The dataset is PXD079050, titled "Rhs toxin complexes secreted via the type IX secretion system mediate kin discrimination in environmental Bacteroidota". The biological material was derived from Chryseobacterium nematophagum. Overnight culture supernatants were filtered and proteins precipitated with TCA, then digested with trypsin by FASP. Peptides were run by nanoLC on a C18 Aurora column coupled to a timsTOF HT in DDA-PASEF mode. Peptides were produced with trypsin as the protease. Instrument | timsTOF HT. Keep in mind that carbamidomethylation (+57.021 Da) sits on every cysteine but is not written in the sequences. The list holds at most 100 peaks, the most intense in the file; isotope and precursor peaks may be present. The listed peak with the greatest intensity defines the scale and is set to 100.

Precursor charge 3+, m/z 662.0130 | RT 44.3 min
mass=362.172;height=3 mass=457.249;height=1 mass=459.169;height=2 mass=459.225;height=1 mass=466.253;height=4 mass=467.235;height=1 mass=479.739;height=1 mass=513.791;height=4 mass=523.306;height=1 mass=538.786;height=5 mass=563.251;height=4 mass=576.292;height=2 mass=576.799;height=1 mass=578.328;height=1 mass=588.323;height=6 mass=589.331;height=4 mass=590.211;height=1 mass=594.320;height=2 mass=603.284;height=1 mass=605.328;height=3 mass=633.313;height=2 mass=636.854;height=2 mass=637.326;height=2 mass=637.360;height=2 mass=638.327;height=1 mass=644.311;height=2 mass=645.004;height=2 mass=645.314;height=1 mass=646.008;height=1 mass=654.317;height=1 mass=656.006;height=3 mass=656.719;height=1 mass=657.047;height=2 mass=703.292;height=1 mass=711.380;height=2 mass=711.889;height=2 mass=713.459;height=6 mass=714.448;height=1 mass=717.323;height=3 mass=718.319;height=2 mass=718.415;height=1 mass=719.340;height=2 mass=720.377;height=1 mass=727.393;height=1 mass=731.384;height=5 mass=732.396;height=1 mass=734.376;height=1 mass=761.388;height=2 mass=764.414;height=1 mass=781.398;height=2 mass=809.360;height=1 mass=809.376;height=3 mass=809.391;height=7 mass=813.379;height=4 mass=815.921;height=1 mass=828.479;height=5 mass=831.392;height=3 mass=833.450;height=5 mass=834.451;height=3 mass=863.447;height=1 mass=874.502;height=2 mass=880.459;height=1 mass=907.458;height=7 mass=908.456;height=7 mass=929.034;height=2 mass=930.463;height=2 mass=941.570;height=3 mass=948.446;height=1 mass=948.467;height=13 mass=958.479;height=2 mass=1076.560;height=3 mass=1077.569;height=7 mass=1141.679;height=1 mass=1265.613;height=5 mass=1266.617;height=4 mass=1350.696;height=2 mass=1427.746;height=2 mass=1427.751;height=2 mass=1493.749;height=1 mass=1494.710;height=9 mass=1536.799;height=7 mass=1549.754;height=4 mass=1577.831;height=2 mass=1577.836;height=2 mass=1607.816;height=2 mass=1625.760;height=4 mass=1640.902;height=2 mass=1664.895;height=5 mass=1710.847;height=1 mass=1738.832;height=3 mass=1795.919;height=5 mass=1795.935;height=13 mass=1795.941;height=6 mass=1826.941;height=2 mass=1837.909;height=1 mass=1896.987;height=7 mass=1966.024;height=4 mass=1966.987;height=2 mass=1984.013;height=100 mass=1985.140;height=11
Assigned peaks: 605.328 (y5), 718.415 (y6), 833.450 (y7), 948.467 (y8), 1076.560 (y9), 538.786 (y9++), 588.323 (y10++), 711.380 (y12++), 1536.799 (y13), 1664.895 (y14), 1795.935 (y15), 1896.987 (y16), 563.251 (b5), 809.391 (b7), 576.292 (b10++), 1494.710 (b13), 1625.760 (b14), 813.379 (b14++), 1738.832 (b15), 1837.909 (b16), 930.463 (y8-H2O), 644.311 (b6-H2O), 1710.847 (a15), 656.006 (precursor-H2O+++), 1984.013 (precursor), 362.172 (int. DVF), 459.225 (int. DMLV), 576.799 (b10++ 13C), 645.314 (b6-H2O 13C), 834.451 (y7 13C)
Best match: STMKDVFVKDDIDMLVK
Probability correct: 99%
Runners-up: none
Formula: C87H146N20O28S2
Explained intensity: 56%
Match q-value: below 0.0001
Stretches of unproven order: V6-F7